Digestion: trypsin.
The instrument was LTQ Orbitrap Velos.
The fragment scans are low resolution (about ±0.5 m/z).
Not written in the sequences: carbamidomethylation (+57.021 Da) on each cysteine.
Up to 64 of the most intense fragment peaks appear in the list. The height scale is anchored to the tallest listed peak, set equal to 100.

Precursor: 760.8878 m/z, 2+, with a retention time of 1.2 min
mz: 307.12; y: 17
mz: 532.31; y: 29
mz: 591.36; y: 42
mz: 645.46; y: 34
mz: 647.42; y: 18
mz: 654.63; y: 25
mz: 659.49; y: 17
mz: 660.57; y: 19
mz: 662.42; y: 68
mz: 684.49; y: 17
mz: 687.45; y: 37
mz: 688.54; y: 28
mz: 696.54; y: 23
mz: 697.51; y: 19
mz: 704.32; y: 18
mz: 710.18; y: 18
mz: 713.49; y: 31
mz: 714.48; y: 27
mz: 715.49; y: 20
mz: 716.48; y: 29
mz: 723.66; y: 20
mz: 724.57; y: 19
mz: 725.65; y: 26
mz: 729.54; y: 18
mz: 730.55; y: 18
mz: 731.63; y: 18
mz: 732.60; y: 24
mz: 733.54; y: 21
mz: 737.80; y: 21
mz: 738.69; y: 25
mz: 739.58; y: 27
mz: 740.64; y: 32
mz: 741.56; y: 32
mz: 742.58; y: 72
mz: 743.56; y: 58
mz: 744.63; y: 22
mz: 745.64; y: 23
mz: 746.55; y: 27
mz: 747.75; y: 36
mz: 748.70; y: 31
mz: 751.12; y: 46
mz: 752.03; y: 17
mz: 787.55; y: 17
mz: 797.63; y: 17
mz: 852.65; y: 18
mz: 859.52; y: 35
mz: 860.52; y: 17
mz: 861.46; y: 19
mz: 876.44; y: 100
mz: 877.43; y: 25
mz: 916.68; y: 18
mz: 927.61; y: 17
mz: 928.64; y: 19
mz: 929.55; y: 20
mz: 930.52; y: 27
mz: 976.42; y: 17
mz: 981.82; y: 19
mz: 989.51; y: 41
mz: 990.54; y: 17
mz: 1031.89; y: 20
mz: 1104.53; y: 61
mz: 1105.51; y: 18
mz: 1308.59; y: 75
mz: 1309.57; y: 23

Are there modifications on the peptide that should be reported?
No, nothing to report.

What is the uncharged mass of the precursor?
With 1.00728 as the proton mass, (m/z − 1.00728) × 2 = 1519.761 Da.

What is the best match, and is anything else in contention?
IVGFDIDVANAVCK (99%)

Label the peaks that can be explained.
y2 = 307.12, b5 = 532.31, y5 = 591.36, b6 = 645.46, y6 = 662.42, b8 = 859.52, b8 M+1 = 860.52, y8 = 876.44, y8 M+1 = 877.43, b9 = 930.52, y9 = 989.51, y9 M+1 = 990.54, y10 = 1104.53, y10 M+1 = 1105.51, y12 = 1308.59, y12 M+1 = 1309.57

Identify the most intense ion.
The peak at m/z 876.44 is the ion y8, which here means the last 8 residues (DVANAVCK), charge 1+.

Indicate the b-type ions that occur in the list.
b5, b6, b8 and b9.

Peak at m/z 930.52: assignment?
At m/z 930.52: b9, corresponding to the first 9 residues (IVGFDIDVA), charge 1+.

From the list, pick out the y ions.
y2, y5, y6, y8, y9, y10 and y12.